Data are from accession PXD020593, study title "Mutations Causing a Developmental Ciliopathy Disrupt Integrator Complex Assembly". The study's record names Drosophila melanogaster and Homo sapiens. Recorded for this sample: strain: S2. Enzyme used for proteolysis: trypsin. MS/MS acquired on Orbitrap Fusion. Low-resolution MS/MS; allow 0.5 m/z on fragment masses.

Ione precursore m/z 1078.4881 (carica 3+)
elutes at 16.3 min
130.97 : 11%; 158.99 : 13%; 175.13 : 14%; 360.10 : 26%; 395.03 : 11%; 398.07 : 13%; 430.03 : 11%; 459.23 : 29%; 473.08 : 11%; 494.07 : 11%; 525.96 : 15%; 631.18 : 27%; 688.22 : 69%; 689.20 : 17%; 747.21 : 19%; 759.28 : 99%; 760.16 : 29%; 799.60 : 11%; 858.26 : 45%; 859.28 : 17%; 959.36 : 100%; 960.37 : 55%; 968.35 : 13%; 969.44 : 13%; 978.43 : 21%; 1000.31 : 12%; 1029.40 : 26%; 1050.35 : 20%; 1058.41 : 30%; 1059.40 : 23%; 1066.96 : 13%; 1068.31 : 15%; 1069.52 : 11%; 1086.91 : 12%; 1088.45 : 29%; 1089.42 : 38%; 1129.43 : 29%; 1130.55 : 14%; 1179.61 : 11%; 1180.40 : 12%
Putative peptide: SASSTGANAGAGEDGKADAQN[Deamidated]GGEAVTVAGGDVGGAR - about even, 60%; or something else - about even, 40%
Marked peaks:
130.97 : 11% = a2; 158.99 : 13% = b2; 175.13 : 14% = y1; 360.10 : 26% = y4; 395.03 : 11% = ?; 398.07 : 13% = ?; 430.03 : 11% = ?; 459.23 : 29% = y5; 473.08 : 11% = b6-H2O; 494.07 : 11% = ?; 525.96 : 15% = ?; 631.18 : 27% = y7; 688.22 : 69% = y8; 689.20 : 17% = y8 iso1; 747.21 : 19% = b9; 759.28 : 99% = y9; 760.16 : 29% = y9 iso1; 799.60 : 11% = ?; 858.26 : 45% = y10; 859.28 : 17% = y10 iso1; 959.36 : 100% = y11; 960.37 : 55% = y11 iso1; 968.35 : 13% = ?; 969.44 : 13% = ?; 978.43 : 21% = ?; 1000.31 : 12% = ?; 1029.40 : 26% = y23^2; 1050.35 : 20% = ?; 1058.41 : 30% = y12; 1059.40 : 23% = y12 iso1; 1066.96 : 13% = ?; 1068.31 : 15% = ?; 1069.52 : 11% = ?; 1086.91 : 12% = y24^2; 1088.45 : 29% = b25^2; 1089.42 : 38% = ?; 1129.43 : 29% = y13; 1130.55 : 14% = y13 iso1; 1179.61 : 11% = ?; 1180.40 : 12% = y26^2